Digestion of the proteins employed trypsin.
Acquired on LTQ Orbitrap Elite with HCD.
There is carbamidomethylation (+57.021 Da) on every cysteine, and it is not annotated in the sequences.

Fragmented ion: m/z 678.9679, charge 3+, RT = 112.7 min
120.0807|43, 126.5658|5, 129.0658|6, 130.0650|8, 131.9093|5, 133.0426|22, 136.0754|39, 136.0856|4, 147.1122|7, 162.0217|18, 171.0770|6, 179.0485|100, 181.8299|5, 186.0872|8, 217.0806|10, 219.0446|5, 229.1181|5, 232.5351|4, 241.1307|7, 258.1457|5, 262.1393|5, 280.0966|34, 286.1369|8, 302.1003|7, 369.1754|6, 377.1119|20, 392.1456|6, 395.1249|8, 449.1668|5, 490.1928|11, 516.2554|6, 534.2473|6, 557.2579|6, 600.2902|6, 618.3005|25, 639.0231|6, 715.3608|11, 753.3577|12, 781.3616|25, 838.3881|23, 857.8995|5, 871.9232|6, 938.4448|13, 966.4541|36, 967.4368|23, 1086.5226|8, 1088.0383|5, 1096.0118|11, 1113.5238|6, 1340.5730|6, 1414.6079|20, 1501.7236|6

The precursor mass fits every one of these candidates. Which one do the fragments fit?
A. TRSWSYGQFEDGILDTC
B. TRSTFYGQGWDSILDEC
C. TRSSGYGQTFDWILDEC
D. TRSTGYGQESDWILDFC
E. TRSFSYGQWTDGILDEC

TRSWSYGQFEDGILDTC, option A.

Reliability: 99%
Fragment annotation:
F immonium: 120.08
C(cam) immonium: 133.04
Y immonium: 136.08
y1: 179.05
internal GQ: 186.09
internal DT: 217.08
internal LD: 229.12
b2-NH3: 241.13
y2: 280.10
internal EDG: 302.10
y3-H2O: 377.11
internal FED: 392.15
y3: 395.12
internal FEDG: 449.17
y4-H2O: 490.19
b9(2+): 557.26
b5-H2O: 600.29
b5: 618.30
b6: 781.36
b7: 838.39
b8: 966.45
y16(2+): 967.44
b9: 1113.52
b11-NH3: 1340.57
b12: 1414.61